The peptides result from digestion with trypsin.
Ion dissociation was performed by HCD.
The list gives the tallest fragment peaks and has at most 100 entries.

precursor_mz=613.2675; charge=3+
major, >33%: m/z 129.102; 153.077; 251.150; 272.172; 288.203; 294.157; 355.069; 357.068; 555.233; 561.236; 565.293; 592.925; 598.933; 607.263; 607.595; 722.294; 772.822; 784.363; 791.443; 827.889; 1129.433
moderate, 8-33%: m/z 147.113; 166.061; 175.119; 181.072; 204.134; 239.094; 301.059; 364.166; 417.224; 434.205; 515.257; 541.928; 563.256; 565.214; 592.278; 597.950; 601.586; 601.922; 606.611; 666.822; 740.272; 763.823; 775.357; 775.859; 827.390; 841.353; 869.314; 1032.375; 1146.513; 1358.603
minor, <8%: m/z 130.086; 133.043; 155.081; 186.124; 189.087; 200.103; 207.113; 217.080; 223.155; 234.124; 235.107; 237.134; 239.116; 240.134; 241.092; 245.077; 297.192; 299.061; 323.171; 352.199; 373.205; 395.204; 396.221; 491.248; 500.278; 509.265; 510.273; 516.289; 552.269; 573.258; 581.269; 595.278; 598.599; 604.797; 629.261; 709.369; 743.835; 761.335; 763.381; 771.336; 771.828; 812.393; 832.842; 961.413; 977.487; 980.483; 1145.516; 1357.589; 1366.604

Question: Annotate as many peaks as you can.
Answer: a1 129.102, y1-NH3 130.086, C(cam) immonium 133.043, y1 147.113, y2-H2O 186.124, y2 204.134, b2 294.157, y3 364.166, b3 395.204, y14^3 561.236, b5-H2O 563.256, y9^2 565.214, b5 581.269, p-H2O^3 607.263, p-NH3^3 607.595, y10^2 629.261, b6 709.369, y12^2 722.294, y6 740.272, y13-H2O^2 763.823, y13^2 772.822, y14-NH3^2 832.842, y14^2 841.353, y7 869.314, y8 1032.375, y9 1129.433

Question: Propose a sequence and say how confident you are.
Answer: [Carbamyl]-IHTGEKPYEC[Carbamidomethyl]SEC[Carbamidomethyl]GK
Confidence: 0.98